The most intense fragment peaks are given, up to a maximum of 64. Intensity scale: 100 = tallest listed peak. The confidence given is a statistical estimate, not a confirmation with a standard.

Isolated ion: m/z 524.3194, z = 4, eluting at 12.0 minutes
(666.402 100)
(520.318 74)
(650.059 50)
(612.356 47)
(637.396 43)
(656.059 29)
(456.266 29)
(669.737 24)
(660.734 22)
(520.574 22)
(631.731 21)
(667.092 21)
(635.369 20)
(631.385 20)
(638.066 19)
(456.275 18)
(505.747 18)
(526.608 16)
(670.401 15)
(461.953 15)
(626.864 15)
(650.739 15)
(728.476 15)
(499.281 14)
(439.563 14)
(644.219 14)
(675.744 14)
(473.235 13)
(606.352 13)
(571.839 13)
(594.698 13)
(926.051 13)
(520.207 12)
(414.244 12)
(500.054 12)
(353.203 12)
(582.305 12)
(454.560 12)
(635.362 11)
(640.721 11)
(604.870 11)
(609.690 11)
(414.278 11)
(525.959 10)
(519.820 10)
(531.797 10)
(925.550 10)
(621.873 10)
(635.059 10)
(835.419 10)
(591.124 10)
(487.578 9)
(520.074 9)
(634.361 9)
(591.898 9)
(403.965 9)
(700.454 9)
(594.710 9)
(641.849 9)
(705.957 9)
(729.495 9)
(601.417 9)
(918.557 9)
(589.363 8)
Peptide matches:
1. PSEKDRAKKNLVQRLALK	highly likely, 90%
Calculated mass: 2093.2433 Da; Precursor mass error: +2.5 ppm; Cleavages seen: 7 of 17; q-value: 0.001; Source protein: Aquaporin-9 (Aqp9, Q9JJJ3); Species: Mus musculus
Annotated peaks:
(666.402 100) (y17+++)
(520.318 74) (unknown)
(650.059 50) (b17+++)
(612.356 47) (b16+++)
(637.396 43) (y16+++)
(656.059 29) (unknown)
(456.266 29) (b12+++)
(669.737 24) (unknown)
(660.734 22) (unknown)
(520.574 22) (unknown)
(631.731 21) (unknown)
(667.092 21) (unknown)
(635.369 20) (unknown)
(631.385 20) (unknown)
(638.066 19) (unknown)
(456.275 18) (unknown)
(505.747 18) (unknown)
(526.608 16) (unknown)
(670.401 15) (unknown)
(461.953 15) (unknown)
(626.864 15) (unknown)
(650.739 15) (unknown)
(728.476 15) (y6)
(499.281 14) (unknown)
(439.563 14) (unknown)
(644.219 14) (unknown)
(675.744 14) (unknown)
(473.235 13) (unknown)
(606.352 13) (unknown)
(571.839 13) (unknown)
(594.698 13) (unknown)
(926.051 13) (unknown)
(520.207 12) (unknown)
(414.244 12) (unknown)
(500.054 12) (y17++++)
(353.203 12) (unknown)
(582.305 12) (unknown)
(454.560 12) (unknown)
(635.362 11) (unknown)
(640.721 11) (unknown)
(604.870 11) (unknown)
(609.690 11) (unknown)
(414.278 11) (y7++)
(525.959 10) (unknown)
(519.820 10) (precursor-H2O++++)
(531.797 10) (unknown)
(925.550 10) (unknown)
(621.873 10) (unknown)
(635.059 10) (unknown)
(835.419 10) (unknown)
(591.124 10) (unknown)
(487.578 9) (unknown)
(520.074 9) (precursor-H2O++++ isotope)
(634.361 9) (b11++)
(591.898 9) (y10++)
(403.965 9) (unknown)
(700.454 9) (unknown)
(594.710 9) (unknown)
(641.849 9) (unknown)
(705.957 9) (unknown)
(729.495 9) (unknown)
(601.417 9) (unknown)
(918.557 9) (unknown)
(589.363 8) (unknown)

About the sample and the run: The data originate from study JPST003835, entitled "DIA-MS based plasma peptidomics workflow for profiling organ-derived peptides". Species sampled: Mus musculus. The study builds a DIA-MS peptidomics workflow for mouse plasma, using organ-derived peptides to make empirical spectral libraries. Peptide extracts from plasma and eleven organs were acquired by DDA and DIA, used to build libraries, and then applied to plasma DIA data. Sample details: material: liver; extract: endogenous peptide extract. Keep in mind that nobody digested this sample with a protease before measuring it. Analysis was carried out on timsTOF HT.